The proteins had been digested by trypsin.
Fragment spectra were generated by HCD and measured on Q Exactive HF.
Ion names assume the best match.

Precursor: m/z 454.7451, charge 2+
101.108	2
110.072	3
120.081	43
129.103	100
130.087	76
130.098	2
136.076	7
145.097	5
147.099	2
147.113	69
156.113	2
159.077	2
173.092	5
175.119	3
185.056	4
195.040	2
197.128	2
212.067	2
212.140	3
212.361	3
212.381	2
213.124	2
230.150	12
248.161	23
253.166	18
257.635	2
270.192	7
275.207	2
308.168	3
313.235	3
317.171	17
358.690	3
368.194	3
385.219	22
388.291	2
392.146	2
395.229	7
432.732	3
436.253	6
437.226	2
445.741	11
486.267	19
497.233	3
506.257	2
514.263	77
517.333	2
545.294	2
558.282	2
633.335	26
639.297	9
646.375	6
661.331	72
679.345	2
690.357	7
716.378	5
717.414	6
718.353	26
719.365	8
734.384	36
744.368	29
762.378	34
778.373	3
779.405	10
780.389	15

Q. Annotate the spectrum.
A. 147.113 = y1; 248.161 = y2; 395.229 = y3; 639.297 = y5; 270.192 = b2; 385.219 = b3; 514.263 = b4; 257.635 = b4++; 661.331 = b5; 762.378 = b6; 129.103 = y1-H2O; 130.087 = y1-NH3; 230.150 = y2-H2O; 506.257 = y4-H2O; 778.373 = y6-NH3; 253.166 = b2-NH3; 368.194 = b3-NH3; 497.233 = b4-NH3; 744.368 = b6-H2O; 486.267 = a4; 633.335 = a5; 734.384 = a6; 445.741 = parent-H2O++; 392.146 = int(DEF); 101.108 = imm K; 120.081 = imm F

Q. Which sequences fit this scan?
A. IRDEFTK [very strong]
Another precursor seems to contribute: DNQDATAEELKK, 3+, precursor 454.56. Ions: 275.207 = y2; 388.291 = y3; 517.333 = y4; 646.375 = y5; 717.414 = y6